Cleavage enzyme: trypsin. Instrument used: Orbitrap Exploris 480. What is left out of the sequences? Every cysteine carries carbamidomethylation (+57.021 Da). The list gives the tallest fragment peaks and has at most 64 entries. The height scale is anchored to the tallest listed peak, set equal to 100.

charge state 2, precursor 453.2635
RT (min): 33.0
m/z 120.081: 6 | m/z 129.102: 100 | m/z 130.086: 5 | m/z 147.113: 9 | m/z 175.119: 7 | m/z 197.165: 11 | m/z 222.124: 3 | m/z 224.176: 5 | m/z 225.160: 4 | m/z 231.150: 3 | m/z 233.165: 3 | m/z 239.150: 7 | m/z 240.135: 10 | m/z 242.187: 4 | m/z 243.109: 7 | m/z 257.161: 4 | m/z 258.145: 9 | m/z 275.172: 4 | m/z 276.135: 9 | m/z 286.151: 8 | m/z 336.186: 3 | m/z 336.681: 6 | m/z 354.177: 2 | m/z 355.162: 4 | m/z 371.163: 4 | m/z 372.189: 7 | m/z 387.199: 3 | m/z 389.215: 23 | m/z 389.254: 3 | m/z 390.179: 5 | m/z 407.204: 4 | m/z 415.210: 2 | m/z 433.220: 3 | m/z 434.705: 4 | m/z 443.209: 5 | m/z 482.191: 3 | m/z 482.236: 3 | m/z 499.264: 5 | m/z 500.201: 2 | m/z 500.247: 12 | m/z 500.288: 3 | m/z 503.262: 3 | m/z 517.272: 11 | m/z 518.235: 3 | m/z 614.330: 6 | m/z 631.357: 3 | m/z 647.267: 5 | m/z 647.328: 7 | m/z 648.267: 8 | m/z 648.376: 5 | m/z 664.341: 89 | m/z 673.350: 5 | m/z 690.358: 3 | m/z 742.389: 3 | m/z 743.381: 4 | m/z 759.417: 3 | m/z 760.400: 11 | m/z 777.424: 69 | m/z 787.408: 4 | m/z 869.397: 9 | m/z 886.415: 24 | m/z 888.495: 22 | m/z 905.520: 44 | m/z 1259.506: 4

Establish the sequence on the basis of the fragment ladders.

The precursor is at m/z 453.2635, its charge is 2+, and its neutral mass is 904.512 Da.

y fragments, read from the C-terminus, starting with one water and one proton (19.018):
y1 147.113: +128.095 = K
y2 275.172: +128.059 = Q
y3 389.215: +114.043 = N
y4 517.272: +128.057 = Q
y5 664.341: +147.069 = F
y6 777.424: +113.083 = L/I
End of the y ladder to MH+: 128.10 = K

b ladder as read from the N-terminus, with a proton (1.007) as the base:
b2 242.187: +241.180 = perhaps K + L/I (order unknown)
b3 389.254: +147.067 = F
b5 631.357: +242.103 = perhaps N + Q (order unknown)
b6 759.417: +128.060 = Q
How far from the last b ion to MH+ minus water? 128.09 = K

Peptide matched to the spectrum: KLFQNQK, computed mass 904.513 Da. The steps do not tell L from I, so the letters chosen there are not shown by the ladders.

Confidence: 99%
Annotation:
ion	m/z
immonium F	120.081
y1-H2O	129.102
y1-NH3	130.086
y1	147.113
b2-H2O	224.176
b2-NH3	225.160
b2	242.187
int(QN)	243.109
y2-H2O	257.161
y2-NH3	258.145
y2	275.172
int(FQ)	276.135
y3-NH3	372.189
y3	389.215
b3	389.254
int(FQN)	390.179
y4-H2O	499.264
y4-NH3	500.247
b4-NH3	500.288
int(LFQN)	503.262
y4	517.272
int(FQNQ)	518.235
b5-NH3	614.330
b5	631.357
y5	664.341
b6-NH3	742.389
b6	759.417
y6-NH3	760.400
y6	777.424
prec	905.520